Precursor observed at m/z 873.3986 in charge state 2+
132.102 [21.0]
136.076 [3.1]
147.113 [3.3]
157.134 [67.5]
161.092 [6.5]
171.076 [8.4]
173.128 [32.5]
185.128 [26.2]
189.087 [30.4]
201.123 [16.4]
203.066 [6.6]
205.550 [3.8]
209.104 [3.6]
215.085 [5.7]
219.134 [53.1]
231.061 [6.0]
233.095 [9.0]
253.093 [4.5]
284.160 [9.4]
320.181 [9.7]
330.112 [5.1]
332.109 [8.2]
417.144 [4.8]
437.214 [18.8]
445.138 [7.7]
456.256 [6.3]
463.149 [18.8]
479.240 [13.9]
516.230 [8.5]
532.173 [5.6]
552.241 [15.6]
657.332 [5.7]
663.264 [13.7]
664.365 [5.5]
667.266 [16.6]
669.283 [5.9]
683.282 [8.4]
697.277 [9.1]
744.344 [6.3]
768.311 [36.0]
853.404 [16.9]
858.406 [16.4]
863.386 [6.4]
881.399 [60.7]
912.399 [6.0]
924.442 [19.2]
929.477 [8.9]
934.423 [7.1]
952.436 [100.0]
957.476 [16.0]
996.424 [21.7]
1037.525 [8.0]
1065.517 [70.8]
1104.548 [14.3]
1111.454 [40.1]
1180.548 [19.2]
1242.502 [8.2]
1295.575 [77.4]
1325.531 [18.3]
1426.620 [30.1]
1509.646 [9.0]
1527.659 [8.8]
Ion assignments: 132.10: y1; 157.13: a2; 161.09: internal TS-CO; 171.08: internal TS-H2O; 185.13: b2; 189.09: internal TS; 201.12: y2-H2O; 203.07: internal SD; 209.10: internal HA; 215.09: internal MT-H2O; 219.13: y2; 231.06: internal N[Deamidated]D; 233.10: internal MT; 253.09: internal DH; 320.18: y3; 332.11: internal SDE; 437.21: internal LDHA; 463.15: internal N[Deamidated]DMT; 516.23: b5; 663.26: y6-H2O; 744.34: b7; 853.40: a8; 863.39: b8-H2O; 881.40: b8; 924.44: a9; 934.42: b9-H2O; 952.44: b9; 1037.53: a10; 1065.52: b10; 1180.55: b11; 1295.58: b12; 1426.62: b13; 1509.65: b14-H2O; 1527.66: b14
Ranked matches:
  AISDELDHALN[Deamidated]DMTSI: very high, 99%
Mods: deamidation on N11
Mass error: +0.1 ppm
Intensity explained: 69%
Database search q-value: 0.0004
From protein: Tropomyosin alpha-3 chain (Tpm3, P21107)

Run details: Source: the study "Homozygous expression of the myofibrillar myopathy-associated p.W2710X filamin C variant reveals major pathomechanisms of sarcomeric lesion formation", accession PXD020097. The biological material was derived from Mus musculus. Protein digestion was performed with trypsin. Data were collected on Q Exactive.